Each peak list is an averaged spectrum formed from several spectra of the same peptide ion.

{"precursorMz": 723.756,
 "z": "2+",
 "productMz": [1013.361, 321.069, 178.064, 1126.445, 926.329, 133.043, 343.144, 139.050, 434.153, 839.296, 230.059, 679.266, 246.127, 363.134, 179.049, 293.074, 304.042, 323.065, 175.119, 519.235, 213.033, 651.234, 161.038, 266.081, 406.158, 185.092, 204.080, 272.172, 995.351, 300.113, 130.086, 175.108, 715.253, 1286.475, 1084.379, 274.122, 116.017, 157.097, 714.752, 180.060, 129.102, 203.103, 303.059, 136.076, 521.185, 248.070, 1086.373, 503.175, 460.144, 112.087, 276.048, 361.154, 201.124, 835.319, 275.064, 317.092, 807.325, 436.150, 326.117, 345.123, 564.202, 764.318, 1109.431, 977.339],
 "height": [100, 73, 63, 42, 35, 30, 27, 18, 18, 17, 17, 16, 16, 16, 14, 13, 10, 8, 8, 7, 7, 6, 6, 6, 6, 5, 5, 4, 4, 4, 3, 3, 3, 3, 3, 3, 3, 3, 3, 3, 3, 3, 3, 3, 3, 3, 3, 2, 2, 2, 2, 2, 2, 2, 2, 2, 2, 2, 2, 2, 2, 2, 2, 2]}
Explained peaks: y1 179.049; y2 266.081; y3 363.134; y4 519.235; y5 679.266; y6 839.296; y7 926.329; y8 1013.361; y9 1126.445; y10 1286.475; b2 321.069; b3 434.153; b4 521.185; b8 1084.379; y1-H2O 161.038; y2-H2O 248.070; y3-H2O 345.123; y8-H2O 995.351; b2-H2O 303.059; b4-H2O 503.175; a1 133.043; a2 293.074; a3 406.158; prec-H2O^2 714.752; int. PS-CO 157.097; int. PS 185.092; int. IS 201.124; int. C(+57.02)I-CO 246.127; int. C(+57.02)I 274.122; int. C(+57.02)IS-H2O 343.144; int. C(+57.02)IS 361.154; int. SC(+57.02)C(+57.02)R 564.202; R-NH3 immonium 112.087; prec-H2O^2 isotope 715.253
Ranking:
#1 C(+57.02)C(+57.02)ISSC(+57.02)C(+57.02)RPSC(+57.02) | very strong, 99%
Mods: carbamidomethylation on C1, carbamidomethylation on C2, carbamidomethylation on C6, carbamidomethylation on C7 and carbamidomethylation on C11
Molecular formula: C51H87N19O20S5
Monoisotopic mass: 1445.4978 Da
Backbone bonds with an ion: 10 of 10

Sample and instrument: Sample source (organism): Homo sapiens. Fragmentation technique: HCD.